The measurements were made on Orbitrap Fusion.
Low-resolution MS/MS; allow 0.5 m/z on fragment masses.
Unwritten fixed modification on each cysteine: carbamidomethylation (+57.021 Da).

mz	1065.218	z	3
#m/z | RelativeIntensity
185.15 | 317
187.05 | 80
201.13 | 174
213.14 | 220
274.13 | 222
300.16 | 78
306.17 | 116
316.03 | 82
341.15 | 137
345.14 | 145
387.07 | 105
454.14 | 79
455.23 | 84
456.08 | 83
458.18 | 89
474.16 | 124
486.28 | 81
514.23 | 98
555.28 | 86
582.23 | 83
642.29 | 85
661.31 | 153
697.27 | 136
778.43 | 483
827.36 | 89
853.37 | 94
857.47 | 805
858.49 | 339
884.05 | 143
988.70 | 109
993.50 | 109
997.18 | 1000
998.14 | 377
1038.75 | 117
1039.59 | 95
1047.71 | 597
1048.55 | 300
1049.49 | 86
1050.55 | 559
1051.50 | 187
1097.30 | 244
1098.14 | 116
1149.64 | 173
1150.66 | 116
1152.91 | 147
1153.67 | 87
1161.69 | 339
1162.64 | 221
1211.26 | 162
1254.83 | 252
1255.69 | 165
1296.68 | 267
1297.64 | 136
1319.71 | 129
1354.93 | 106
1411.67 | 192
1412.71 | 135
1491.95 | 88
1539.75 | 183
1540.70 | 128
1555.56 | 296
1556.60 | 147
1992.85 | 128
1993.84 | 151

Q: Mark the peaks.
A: 514.23 [y4+], 661.31 [y5+], 857.47 [y7+], 993.50 [y8+], 1050.55 [y9+], 1149.64 [y10+], 1296.68 [y11+], 1411.67 [y12+], 1539.75 [y13+], 884.05 [y15++], 997.18 [y17++], 1047.71 [y18++], 1097.30 [y19++], 1161.69 [y20++], 1211.26 [y21++], 1254.83 [y22++], 1354.93 [y24++], 213.14 [b2+], 300.16 [b3+], 486.28 [b5+], 1038.75 [y18-H2O++], 458.18 [a5+], 185.15 [y1+ or a2+], 858.49 [y7+ iso1], 1051.50 [y9+ iso1], 1150.66 [y10+ iso1], 1297.64 [y11+ iso1], 1412.71 [y12+ iso1]

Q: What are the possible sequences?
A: IVSGEAESVEVTPENLQDFVGK[+8.0142]PVFTVER[+10.0083] 0.99

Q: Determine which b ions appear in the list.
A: b2, b3 and b5.

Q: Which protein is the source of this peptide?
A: Lon protease homolog, mitochondrial (LONP1, P36776), residues 727 to 755.